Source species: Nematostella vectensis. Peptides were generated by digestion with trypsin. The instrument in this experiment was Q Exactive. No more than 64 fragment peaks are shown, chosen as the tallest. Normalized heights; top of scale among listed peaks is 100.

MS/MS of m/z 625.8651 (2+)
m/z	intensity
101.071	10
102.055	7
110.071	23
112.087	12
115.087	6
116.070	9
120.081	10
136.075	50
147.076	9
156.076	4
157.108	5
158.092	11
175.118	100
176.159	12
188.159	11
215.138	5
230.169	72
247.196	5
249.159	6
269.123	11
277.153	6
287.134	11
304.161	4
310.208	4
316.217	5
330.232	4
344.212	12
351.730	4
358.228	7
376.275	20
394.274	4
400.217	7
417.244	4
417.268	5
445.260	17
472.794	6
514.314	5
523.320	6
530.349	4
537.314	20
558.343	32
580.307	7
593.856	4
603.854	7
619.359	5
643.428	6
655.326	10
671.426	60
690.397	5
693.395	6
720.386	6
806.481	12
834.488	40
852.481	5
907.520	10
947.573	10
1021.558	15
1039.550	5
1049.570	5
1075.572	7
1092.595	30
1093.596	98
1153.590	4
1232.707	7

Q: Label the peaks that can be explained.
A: 175.118: y1 | 304.161: y2 | 417.244: y3 | 580.307: y4 | 693.395: y5 | 806.481: y6 | 907.520: y7 | 344.212: b1 | 445.260: b2 | 558.343: b3 | 671.426: b4 | 834.488: b5 | 947.573: b6 | 157.108: y1-H2O | 158.092: y1-NH3 | 287.134: y2-NH3 | 400.217: y3-NH3 | 316.217: a1 | 417.268: a2 | 530.349: a3 | 643.428: a4 | 215.138: internal-TL | 249.159: internal-IY-CO | 277.153: internal-IY | 102.055: imm. E | 112.087: imm. R-NH3 | 136.075: imm. Y | 230.169: intact tag

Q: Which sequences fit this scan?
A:
#1 [TMT6plex]-NTLIYIER, fairly confident, 90%